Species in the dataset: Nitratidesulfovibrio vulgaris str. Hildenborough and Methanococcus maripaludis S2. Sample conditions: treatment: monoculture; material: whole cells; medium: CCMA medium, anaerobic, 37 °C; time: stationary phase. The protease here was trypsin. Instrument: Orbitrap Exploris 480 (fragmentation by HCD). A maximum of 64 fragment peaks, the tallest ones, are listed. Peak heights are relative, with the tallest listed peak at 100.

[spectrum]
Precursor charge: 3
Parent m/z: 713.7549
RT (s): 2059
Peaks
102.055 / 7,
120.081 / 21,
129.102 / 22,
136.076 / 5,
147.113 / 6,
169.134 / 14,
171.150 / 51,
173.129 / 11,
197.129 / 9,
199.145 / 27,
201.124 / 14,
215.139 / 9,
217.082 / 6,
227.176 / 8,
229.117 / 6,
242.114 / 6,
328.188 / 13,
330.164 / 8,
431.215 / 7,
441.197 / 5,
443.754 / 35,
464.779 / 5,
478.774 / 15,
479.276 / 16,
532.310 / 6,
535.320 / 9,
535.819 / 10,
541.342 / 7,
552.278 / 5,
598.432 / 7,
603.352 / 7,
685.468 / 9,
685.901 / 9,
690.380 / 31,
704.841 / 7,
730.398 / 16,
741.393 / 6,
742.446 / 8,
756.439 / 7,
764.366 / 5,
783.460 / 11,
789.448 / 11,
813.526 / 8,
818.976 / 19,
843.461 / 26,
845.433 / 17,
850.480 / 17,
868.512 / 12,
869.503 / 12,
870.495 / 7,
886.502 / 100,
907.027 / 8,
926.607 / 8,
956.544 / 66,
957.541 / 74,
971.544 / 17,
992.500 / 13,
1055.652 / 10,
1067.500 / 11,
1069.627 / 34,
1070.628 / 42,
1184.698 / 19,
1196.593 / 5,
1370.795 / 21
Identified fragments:
y(1) +K 147.113
y(5) 532.310
y(6) +A 603.352
y(7) +S 690.380
y(8) +V 789.448
y(9) +P 886.502
y(9)^2+ 443.754
y(10) +A 957.541
y(10)^2+ 479.276
y(11) +L 1070.628
y(11)^2+ 535.819
b(2) +SL 201.124
b(8) 843.461
b(9) +L 956.544
b(9)^2+ 478.774
b(10) +I 1069.627
b(10)^2+ 535.320
y(1)-18 129.102
a(2) 173.129
internal PV-28 169.134
internal PV 197.129
internal TL 215.139
internal LL 227.176
internal DL 229.117
Peptide candidates:
#1 SLSQKADLLILAPVSANTLGK 99%
Modified residues: none; Precursor mass error: +5.5 ppm; Bonds covered: 11 of 20; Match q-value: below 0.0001; Protein match: Flavoprotein domain-containing protein (MMP0204, Q6M0R5); Species: Methanococcus maripaludis; Stretches of unproven order: S1-L2, S3-L8, N17-G20
Apparently also in the isolation window: VVEISEISVEEIQSPILKK/3 at m/z 714.08, with b(2) 199.145, b(3) 328.188, y(5) 598.432, y(6) 685.468, y(7) 813.526, y(8) 926.607, y(9) 1055.652, y(10) 1184.698, y(12) 1370.795